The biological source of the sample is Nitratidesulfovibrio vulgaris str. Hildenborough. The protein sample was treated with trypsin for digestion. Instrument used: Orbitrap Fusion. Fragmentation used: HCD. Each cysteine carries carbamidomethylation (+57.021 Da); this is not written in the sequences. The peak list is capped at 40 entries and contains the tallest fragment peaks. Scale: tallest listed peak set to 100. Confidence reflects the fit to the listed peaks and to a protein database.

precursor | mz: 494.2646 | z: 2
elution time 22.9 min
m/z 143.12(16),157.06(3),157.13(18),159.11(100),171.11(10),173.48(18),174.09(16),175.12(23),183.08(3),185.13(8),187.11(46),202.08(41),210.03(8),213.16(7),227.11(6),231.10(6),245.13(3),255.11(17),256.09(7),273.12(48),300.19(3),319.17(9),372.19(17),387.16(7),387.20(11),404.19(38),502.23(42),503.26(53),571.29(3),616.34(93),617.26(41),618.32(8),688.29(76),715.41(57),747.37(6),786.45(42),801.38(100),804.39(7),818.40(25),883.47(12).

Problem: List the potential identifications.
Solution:
1) NSAVIVGGDR: very high

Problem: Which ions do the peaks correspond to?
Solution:
174.09,a2
175.12,y1
202.08,b2
213.16,int(VI)
245.13,a3
255.11,b3-18
256.09,b3-17
273.12,b3
372.19,b4
387.16,y4-17
404.19,y4
503.26,y5
616.34,y6
715.41,y7
786.45,y8
Further peaks fit a co-eluting peptide: AVAEALDSGR (2+, m/z 494.76): b2 171.11, y3 319.17, y6 618.32, y7 747.37, y8 818.40